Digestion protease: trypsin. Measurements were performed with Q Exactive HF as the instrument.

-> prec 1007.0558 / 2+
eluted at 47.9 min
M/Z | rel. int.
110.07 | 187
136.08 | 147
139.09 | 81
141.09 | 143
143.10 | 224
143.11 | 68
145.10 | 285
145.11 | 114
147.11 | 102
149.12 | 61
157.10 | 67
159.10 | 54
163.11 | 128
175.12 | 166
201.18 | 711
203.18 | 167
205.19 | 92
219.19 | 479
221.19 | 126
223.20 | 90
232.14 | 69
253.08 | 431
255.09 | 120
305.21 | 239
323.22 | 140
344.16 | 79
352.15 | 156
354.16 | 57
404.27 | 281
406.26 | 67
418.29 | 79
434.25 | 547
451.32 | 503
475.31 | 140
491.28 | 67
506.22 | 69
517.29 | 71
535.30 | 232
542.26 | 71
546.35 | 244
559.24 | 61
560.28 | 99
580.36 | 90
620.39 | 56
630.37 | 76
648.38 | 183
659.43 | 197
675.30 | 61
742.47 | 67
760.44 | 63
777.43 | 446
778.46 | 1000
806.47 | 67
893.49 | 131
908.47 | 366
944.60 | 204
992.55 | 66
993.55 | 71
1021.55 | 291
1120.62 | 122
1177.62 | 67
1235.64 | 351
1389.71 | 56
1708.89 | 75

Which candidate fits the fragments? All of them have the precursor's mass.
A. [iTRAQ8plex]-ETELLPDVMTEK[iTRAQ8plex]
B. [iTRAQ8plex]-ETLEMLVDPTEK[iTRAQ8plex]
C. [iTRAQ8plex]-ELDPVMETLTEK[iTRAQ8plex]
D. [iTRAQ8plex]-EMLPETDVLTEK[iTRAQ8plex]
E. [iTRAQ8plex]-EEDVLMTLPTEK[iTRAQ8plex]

B, which is [iTRAQ8plex]-ETLEMLVDPTEK[iTRAQ8plex]. In terms of matched b and y ions, the counts are 5 for A, 13 for B, 3 for C, 3 for D and 5 for E.

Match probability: 0.99
Assignments:
305.21	whole tag
406.26	a1+
434.25	b1+
451.32	y1+
517.29	b2-H2O+
535.30	b2+
580.36	y2+
620.39	a3+
630.37	b3-H2O+
648.38	b3+
760.44	y4-H2O+
777.43	b4+
778.46	y4+
893.49	y5+
908.47	b5+
992.55	y6+
993.55	a6+
1021.55	b6+
1120.62	b7+
1235.64	b8+